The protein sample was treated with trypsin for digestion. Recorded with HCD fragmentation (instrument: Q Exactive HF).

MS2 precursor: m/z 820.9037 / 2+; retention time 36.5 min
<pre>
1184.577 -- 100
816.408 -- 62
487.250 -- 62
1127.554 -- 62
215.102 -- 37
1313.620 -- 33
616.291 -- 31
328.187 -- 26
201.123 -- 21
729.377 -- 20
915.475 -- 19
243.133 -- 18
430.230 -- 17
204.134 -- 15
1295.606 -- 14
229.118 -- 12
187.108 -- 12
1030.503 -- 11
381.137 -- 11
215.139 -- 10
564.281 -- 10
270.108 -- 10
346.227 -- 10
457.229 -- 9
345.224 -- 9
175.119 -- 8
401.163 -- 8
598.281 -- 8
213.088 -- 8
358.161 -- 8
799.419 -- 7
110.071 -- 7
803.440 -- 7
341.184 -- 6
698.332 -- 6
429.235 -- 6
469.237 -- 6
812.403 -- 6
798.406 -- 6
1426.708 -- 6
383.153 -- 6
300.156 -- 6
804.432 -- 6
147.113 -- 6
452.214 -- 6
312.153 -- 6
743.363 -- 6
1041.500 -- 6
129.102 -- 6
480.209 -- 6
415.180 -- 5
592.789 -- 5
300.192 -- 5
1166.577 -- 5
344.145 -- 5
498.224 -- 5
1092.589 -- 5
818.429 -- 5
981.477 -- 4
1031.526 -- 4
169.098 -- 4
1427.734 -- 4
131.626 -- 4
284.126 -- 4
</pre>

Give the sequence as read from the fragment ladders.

The precursor's neutral mass is 1639.793 Da, given m/z 820.9037 and charge 2+.

We read the y series from the C-terminus, starting from water plus a proton (19.018):
y1 147.113: +128.095 = K
y2 204.134: +57.021 = G
y4 430.230: +226.096 = possibly E + P (order not shown)
y5 487.250: +57.020 = G
y6 616.291: +129.041 = E
y7 729.377: +113.086 = L/I
y8 816.408: +87.031 = S
y9 915.475: +99.067 = V
y10 1030.503: +115.028 = D
y11 1127.554: +97.051 = P
y12 1184.577: +57.023 = G
y13 1313.620: +129.043 = E
y14 1426.708: +113.088 = L/I
End of the y ladder to MH+: 214.09 = possibly D + V (order not shown)

Reading from the N-terminal end, the b series starts at a proton (1.007):
b2 215.102: +214.095 = possibly D + V (order not shown)
b3 328.187: +113.085 = L/I
b4 457.229: +129.042 = E

Together the steps give [214.095 Da]LEGPDVSLEG[226.096 Da]GK, with each open stretch written as its mass. Any L could be I.

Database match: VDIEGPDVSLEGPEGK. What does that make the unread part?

Gap 214.095 -> VD (214.095)
Gap 226.096 -> PE (226.095)
The peptide's calculated mass is 1639.794 Da.

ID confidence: almost certain, 99%
Assigned peaks: y1-H2O 129.102; y1 147.113; a2 187.108; internal-SL 201.123; y2 204.134; internal-PD 213.088; b2 215.102; internal-IE-CO 215.139; internal-DI 229.118; internal-IE 243.133; internal-GPD 270.108; internal-EGP 284.126; internal-IEG 300.156; a3 300.192; internal-PDV 312.153; b3 328.187; internal-DIE 358.161; internal-DIEG 415.180; a4 429.235; y4 430.230; b4 457.229; y5-H2O 469.237; y5 487.250; y11^2+ 564.281; y12^2+ 592.789; y6-H2O 598.281; y6 616.291; y7 729.377; y8 816.408; y9 915.475; y10 1030.503; y11 1127.554; y12-H2O 1166.577; y12 1184.577; y13-H2O 1295.606; y13 1313.620; y14 1426.708